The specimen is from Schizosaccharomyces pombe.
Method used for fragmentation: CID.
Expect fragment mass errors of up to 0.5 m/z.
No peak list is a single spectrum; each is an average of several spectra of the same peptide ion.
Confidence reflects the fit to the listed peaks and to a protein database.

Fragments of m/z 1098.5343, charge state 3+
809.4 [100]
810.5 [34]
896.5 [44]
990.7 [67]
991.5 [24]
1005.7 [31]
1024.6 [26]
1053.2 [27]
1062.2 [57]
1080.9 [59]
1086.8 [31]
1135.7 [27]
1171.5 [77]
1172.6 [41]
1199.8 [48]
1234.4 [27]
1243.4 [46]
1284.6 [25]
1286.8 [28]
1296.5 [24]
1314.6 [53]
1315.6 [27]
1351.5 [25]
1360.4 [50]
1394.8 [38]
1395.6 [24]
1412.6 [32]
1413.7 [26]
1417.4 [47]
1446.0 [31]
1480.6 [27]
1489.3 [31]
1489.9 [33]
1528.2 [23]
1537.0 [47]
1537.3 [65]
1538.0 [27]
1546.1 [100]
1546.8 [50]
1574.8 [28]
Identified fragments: 809.4 is y8 | 896.5 is y9 | 1024.6 is y10 | 1171.5 is y11 | 1284.6 is y12 | 1412.6 is y14 | 990.7 is y19^2 | 1394.8 is y26^2 | 1314.6 is b12 | 1005.7 is b19^2 | 1062.2 is b20^2 | 1135.7 is b21^2 | 1199.8 is b22^2 | 1243.4 is b23^2 | 1286.8 is b24^2 | 1360.4 is b25^2 | 1417.4 is b26^2 | 1446.0 is b27^2 | 1489.3 is b28^2 | 1546.1 is b29^2 | 1296.5 is b12-H2O | 1053.2 is b20-H2O^2 | 810.5 is y8 13C | 1172.6 is y11 13C | 1315.6 is b12 13C | 1413.7 is y14 13C
Candidate sequences:
1. EFGATPEKPEEVPLDELGAIM(+15.99)QSSFNGSLGK | 99%
Mods: oxidation on M21
Formula: C144H225N35O51S
Cleavages seen: 14 of 30
Protein's organism: Schizosaccharomyces pombe
Order not shown by the fragments: E1-T5, P6-V12, P13-L17, G18-A19, G30-K31